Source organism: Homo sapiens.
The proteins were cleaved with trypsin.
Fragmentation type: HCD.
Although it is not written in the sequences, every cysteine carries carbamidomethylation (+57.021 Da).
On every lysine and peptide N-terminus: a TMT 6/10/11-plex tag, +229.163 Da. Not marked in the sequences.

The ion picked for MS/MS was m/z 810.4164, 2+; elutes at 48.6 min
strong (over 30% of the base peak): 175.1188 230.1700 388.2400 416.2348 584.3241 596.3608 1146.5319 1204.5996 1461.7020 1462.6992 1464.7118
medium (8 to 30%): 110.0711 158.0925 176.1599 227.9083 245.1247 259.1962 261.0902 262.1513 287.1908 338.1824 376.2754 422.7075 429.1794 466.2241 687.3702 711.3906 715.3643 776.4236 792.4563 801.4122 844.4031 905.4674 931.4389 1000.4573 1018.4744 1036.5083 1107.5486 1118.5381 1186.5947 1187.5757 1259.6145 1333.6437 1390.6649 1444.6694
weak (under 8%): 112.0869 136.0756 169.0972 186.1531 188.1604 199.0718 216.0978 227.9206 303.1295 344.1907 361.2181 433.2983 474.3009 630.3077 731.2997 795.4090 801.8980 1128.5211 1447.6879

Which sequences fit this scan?
GEPAMESSQIVSR, near certain, 99%

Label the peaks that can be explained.
m/z 112.0869: imm. R-NH3
m/z 158.0925: y1-NH3
m/z 169.0972: int(PA)
m/z 175.1188: y1
m/z 216.0978: int(SQ)
m/z 230.1700: cleaved tag
m/z 245.1247: y2-NH3
m/z 259.1962: a1
m/z 261.0902: int(ME)
m/z 262.1513: y2
m/z 287.1908: b1
m/z 303.1295: int(SSQ)
m/z 344.1907: y3-NH3
m/z 361.2181: y3
m/z 388.2400: a2
m/z 416.2348: b2
m/z 429.1794: int(EPAM)
m/z 474.3009: y4
m/z 584.3241: b4
m/z 687.3702: a5
m/z 715.3643: b5
m/z 776.4236: y7
m/z 801.4122: p-H2O++
m/z 801.8980: p-NH3++
m/z 844.4031: b6
m/z 905.4674: y8
m/z 931.4389: b7
m/z 1000.4573: b8-H2O
m/z 1018.4744: b8
m/z 1036.5083: y9
m/z 1107.5486: y10
m/z 1118.5381: a9
m/z 1128.5211: b9-H2O
m/z 1146.5319: b9
m/z 1186.5947: y11-H2O
m/z 1187.5757: y11-NH3
m/z 1204.5996: y11
m/z 1259.6145: b10
m/z 1333.6437: y12

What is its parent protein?
Pericentriolar material 1 protein (PCM1, Q15154), residues 196 to 208.

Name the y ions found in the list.
y1, y2, y3, y4, y7, y8, y9, y10, y11 and y12.